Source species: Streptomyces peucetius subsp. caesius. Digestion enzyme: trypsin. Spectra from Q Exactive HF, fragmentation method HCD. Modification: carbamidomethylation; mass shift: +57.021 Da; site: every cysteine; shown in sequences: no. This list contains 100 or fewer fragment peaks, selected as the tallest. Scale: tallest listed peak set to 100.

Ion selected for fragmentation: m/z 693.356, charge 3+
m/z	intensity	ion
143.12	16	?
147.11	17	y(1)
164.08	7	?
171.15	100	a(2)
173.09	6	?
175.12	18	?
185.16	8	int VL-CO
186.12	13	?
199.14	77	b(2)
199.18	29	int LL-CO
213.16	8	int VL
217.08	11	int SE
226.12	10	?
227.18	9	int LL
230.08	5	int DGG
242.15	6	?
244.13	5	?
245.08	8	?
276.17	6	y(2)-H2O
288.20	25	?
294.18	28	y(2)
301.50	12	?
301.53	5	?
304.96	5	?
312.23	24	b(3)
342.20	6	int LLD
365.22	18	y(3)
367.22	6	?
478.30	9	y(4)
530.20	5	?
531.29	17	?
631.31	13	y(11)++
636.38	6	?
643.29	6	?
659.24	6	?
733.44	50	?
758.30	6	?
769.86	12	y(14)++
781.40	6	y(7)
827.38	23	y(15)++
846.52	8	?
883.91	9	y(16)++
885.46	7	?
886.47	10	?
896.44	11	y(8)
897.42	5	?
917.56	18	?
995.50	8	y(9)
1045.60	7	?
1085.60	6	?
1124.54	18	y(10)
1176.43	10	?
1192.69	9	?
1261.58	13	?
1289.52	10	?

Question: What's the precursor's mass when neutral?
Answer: (m/z − 1.00728) × 3 = 2077.046 Da.

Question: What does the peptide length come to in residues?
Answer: 19 residues long.

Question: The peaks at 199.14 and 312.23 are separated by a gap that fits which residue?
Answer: The observed gap, 113.09, agrees with the residue mass of leucine or isoleucine (L/I), 113.08.

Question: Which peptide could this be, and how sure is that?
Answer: VVLLDGGYHEVDSSELAFK 99%

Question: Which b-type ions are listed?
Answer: b2 and b3.

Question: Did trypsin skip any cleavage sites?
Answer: Zero missed sites.

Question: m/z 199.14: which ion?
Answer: The peak at m/z 199.14 belongs to b(2), i.e. the first 2 residues (VV), charge 1+.

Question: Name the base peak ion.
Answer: The peak at m/z 171.15 is assigned to a(2), which represents the first 2 residues (VV), charge 1+, minus CO.